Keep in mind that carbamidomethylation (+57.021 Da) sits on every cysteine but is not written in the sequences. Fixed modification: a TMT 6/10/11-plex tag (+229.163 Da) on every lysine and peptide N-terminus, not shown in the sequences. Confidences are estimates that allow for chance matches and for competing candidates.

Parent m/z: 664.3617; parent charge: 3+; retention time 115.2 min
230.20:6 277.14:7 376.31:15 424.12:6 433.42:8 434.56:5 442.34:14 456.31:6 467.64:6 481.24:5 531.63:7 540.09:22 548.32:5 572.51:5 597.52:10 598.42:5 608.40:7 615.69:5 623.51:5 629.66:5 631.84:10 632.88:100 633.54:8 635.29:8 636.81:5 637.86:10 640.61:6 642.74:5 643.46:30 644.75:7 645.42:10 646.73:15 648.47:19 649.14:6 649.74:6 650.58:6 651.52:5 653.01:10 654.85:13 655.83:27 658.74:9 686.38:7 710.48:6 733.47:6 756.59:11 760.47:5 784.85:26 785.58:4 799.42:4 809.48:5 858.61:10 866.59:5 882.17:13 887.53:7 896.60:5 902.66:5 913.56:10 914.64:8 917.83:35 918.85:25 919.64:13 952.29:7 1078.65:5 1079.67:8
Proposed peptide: IVPM[Oxidation]LNPDGVINGNHR
Certainty: very high, 99%
Also possible: none in contention
Modified residues: oxidation on M4
Calculated monoisotopic mass: 1990.0621 Da
Share of listed intensity explained: 13%
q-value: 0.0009
Observed mass: 1990.063 Da
Order not shown by the fragments: I1-V2, P3-M4, P7-D8, I11-R16
Fragment ions: 710.48 = y6, 809.48 = y7, 866.59 = y8, 1078.65 = y10, 540.09 = y10^2, 442.34 = b2, 686.38 = b4, 799.42 = b5, 913.56 = b6, 896.60 = b6-17, 658.74 = precursor-18^3

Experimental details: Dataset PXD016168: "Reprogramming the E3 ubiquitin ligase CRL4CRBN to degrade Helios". The analysed material came from Homo sapiens. Conditions of this sample: run type: fraction series; strain: Jurkat; material: cells; health: T-cell acute lymphoblastic leukemia cell line; time: 4 hours; tmt channels: vehicle (DMSO) x3, ALV1 1 µM, ALV2 1 µM; fraction: 13. The digesting enzyme was trypsin. MS/MS on Orbitrap Fusion Lumos, fragmentation by CID. Fragment masses are of low resolution, good to about 0.5 m/z.